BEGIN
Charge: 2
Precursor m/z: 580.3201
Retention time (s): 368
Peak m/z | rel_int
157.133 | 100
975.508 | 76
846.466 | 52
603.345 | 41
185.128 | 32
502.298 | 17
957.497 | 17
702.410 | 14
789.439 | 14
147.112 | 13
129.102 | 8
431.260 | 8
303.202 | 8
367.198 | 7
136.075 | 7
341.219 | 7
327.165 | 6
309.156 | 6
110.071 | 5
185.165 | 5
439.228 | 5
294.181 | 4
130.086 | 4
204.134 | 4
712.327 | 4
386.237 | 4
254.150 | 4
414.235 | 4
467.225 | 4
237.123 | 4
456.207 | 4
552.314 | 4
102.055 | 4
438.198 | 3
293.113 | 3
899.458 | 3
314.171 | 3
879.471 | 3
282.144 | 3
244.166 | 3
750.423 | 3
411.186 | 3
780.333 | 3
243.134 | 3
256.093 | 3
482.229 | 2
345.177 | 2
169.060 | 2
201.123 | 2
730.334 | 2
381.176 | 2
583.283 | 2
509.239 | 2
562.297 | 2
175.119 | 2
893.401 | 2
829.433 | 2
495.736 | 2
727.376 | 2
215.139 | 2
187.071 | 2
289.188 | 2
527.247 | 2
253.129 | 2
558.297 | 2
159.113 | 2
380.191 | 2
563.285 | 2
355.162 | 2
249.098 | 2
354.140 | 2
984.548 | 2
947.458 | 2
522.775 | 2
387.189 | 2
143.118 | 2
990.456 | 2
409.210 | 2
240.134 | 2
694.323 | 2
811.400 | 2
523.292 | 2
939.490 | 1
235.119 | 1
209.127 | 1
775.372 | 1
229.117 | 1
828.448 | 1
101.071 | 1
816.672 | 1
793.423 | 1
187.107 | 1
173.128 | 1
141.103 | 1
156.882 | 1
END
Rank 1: AIEGSVTAQGVK
Confidence in the match: near certain
Alternatives: none found
Modified residues: none
Calculated mass: 1158.6245 Da
Explained intensity: 71%
Ion assignments:
| m/z | ion |
|---|---|
| 101.07 | immonium Q |
| 102.06 | immonium E |
| 129.10 | y1-H2O |
| 130.09 | y1-NH3 |
| 147.11 | y1 |
| 157.13 | a2 |
| 159.11 | int. SV-CO |
| 169.06 | int. EG-H2O |
| 173.13 | int. VT-CO |
| 185.13 | b2 |
| 187.07 | int. EG |
| 187.11 | int. SV |
| 201.12 | int. VT |
| 215.14 | int. IE-CO |
| 243.13 | int. IE |
| 303.20 | y3 |
| 314.17 | b3 |
| 345.18 | int. GSVT |
| 387.19 | int. IEGS |
| 414.24 | y4-NH3 |
| 431.26 | y4 |
| 502.30 | y5 |
| 603.35 | y6 |
| 702.41 | y7 |
| 789.44 | y8 |
| 828.45 | y9-H2O |
| 829.43 | y9-NH3 |
| 846.47 | y9 |
| 957.50 | y10-H2O |
| 975.51 | y10 |

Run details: Proteins were proteolysed with trypsin. Instrument for these spectra: Orbitrap Fusion Lumos.